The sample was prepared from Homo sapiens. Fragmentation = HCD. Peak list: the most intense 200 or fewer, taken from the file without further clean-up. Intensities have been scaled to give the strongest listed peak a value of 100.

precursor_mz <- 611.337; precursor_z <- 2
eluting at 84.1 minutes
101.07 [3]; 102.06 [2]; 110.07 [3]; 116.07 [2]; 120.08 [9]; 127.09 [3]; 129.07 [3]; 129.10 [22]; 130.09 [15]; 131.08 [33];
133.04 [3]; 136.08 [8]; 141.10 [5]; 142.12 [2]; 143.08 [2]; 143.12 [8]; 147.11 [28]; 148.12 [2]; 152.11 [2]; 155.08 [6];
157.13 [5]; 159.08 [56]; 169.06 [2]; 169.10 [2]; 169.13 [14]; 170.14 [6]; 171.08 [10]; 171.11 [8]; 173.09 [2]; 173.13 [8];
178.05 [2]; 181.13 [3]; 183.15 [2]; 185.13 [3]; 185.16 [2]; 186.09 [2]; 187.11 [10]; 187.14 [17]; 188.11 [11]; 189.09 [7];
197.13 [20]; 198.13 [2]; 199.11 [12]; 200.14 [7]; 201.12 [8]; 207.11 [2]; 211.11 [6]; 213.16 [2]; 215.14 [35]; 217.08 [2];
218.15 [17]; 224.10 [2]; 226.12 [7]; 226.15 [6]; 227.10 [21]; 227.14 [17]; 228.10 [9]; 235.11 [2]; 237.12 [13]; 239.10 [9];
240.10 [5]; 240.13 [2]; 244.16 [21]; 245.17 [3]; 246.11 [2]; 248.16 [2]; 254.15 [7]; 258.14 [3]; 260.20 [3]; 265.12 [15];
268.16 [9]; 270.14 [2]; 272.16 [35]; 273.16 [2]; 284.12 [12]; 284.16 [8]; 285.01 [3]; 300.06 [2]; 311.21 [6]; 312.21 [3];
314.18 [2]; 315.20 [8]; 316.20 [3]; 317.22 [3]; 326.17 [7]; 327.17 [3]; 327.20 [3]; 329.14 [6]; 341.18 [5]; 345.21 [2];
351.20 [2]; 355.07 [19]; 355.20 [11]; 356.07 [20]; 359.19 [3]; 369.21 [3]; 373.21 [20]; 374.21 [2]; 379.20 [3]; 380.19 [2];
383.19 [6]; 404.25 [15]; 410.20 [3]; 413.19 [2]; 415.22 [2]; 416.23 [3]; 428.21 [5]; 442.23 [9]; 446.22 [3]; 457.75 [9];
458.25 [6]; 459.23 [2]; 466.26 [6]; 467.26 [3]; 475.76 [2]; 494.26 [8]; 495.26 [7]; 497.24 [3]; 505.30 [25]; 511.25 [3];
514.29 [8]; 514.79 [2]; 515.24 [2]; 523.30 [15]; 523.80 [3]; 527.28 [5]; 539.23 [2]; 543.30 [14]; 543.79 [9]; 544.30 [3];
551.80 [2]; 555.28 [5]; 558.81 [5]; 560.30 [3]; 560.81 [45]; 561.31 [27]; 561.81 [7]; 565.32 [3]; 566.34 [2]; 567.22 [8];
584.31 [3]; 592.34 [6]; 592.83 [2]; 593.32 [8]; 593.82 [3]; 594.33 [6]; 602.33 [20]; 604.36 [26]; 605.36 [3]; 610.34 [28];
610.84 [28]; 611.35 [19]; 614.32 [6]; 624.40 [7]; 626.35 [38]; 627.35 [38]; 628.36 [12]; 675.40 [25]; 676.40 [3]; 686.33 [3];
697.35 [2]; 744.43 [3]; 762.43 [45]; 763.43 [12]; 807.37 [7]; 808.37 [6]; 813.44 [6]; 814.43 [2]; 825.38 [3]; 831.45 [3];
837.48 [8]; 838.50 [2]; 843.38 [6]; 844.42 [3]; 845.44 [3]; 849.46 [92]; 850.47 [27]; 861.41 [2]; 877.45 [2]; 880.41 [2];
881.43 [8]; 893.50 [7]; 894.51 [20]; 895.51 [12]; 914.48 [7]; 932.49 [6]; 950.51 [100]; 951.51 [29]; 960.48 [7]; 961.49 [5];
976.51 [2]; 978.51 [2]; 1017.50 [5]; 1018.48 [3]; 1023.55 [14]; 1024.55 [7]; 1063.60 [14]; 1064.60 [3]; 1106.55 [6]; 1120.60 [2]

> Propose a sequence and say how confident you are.
SALTSSAVTSVAK
Estimated probability: 0.99
Next best: nothing close

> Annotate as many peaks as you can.
y1-18 at 129.10, y1-17 at 130.09, a2 at 131.08, AV-28 internal at 143.12, y1 at 147.11, y1+i at 148.12, AL-28 internal at 157.13, b2 at 159.08, SV-18 internal at 169.10, TS-18 internal at 171.08, AV internal at 171.11, AL internal at 185.13, SV internal at 187.11, LT-28 internal at 187.14, TS internal at 189.09, LT-18 internal at 197.13, LT-18 internal+i at 198.13, y2-18 at 200.14, y2-17 at 201.12, LT internal at 215.14, y2 at 218.15, SAV-18 internal at 240.13, a3 at 244.16, a3+i at 245.17, SSA internal at 246.11, b3-18 at 254.15, SAV internal at 258.14, b3 at 272.16, b3+i at 273.16, y3 at 317.22, a4 at 345.21, b4-18 at 355.20, SAVT internal at 359.19, b4 at 373.21, b4+i at 374.21, y4 at 404.25, y9-18^2 at 416.23, b5-18 at 442.23, y10^2 at 475.76, y5 at 505.30, y11-18^2 at 523.30, y11-18^2+i at 523.80, y12-18^2 at 558.81, precursor-18^2 at 602.33, y6 at 604.36, y6+i at 605.36, y7 at 675.40, y7+i at 676.40, y8-18 at 744.43, y8 at 762.43, y8+i at 763.43, y9-18 at 831.45, y9 at 849.46, y9+i at 850.47, y10-18 at 932.49, y10 at 950.51, y10+i at 951.51, y11 at 1063.60, y11+i at 1064.60

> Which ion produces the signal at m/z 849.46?
Assignment for m/z 849.46: y9, i.e. the last 9 residues (SSAVTSVAK), charge 1+.

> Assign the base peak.
m/z 950.51 is identified as y10, representing the last 10 residues (TSSAVTSVAK), charge 1+.

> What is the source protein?
Interferon alpha-inducible protein 27, mitochondrial (IFI27, P40305), residues 4 to 16.